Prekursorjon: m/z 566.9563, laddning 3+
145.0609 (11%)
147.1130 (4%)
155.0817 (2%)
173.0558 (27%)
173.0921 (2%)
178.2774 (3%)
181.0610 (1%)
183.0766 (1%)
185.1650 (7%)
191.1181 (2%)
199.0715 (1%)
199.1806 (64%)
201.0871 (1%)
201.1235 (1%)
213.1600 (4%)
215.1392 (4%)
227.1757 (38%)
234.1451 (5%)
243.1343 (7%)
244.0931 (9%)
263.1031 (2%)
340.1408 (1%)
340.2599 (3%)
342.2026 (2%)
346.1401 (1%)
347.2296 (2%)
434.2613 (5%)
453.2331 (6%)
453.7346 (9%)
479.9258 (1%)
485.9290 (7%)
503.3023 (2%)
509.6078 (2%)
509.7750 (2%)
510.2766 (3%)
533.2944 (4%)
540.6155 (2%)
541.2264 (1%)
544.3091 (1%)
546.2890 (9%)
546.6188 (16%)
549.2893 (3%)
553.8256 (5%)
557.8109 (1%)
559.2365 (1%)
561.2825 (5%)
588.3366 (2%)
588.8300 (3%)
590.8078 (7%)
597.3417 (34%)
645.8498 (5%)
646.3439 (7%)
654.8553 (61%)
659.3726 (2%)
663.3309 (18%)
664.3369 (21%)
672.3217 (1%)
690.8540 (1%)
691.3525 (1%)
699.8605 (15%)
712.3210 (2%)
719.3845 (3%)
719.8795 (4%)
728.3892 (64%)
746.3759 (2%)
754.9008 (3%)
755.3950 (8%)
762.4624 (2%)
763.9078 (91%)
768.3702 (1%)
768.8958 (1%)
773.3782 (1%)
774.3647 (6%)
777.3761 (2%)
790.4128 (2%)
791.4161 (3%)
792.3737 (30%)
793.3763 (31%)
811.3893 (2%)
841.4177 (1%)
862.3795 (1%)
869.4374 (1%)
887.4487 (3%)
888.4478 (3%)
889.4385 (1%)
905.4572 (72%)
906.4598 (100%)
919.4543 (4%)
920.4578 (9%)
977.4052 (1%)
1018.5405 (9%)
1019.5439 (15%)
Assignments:
- 147.1130: y(1) +K
- 762.4624: y(6)
- 503.3023: y(8)++ +SR
- 553.8256: y(9)++ +T
- 597.3417: y(10)++ +S
- 654.8553: y(11)++ +D
- 728.3892: y(12)++ +F
- 485.9290: y(12)+++
- 763.9078: y(13)++ +A
- 509.6078: y(13)+++
- 173.0558: b(1) +[Carbamyl]-E
- 244.0931: b(2) +A
- 588.3366: y(10)-H2O++
- 588.8300: y(10)-NH3++
- 645.8498: y(11)-H2O++
- 646.3439: y(11)-NH3++
- 719.3845: y(12)-H2O++
- 719.8795: y(12)-NH3++
- 754.9008: y(13)-H2O++
- 755.3950: y(13)-NH3++
- 768.3702: b(13)-NH3++
- 145.0609: a(1)
- 561.2825: prec-NH3+++
Assignment: [Carbamyl]-EAFDSTSRFARLQK, probability 90%
Modified residues: carbamylation on the N-terminus
Elemental formula: C73H115N23O24
Calculated monoisotopic mass: 1697.8485 Da
Share of listed intensity explained: 38%
Backbone bonds with an ion: 8 of 13
Neutral mass: 1697.847 Da
Residues whose order the peaks leave open: S7-R8, F9-Q13

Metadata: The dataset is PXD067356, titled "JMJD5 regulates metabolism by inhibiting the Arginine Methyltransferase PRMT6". Species in the dataset: Homo sapiens and Mus musculus. The study asks how the dioxygenase JMJD5 acts on its targets and identifies arginine hydroxylation of ISY1, which then inhibits PRMT6. These runs analyse ISY1 in the presence of wild-type or catalytically dead JMJD5, in triplicate, presumably to detect the JMJD5-dependent hydroxylation. Conditions of this sample: genotype: JMJD5 wild type. Digestion of the proteins employed trypsin. Tandem mass spectra were obtained on Orbitrap Fusion Lumos by means of HCD fragmentation.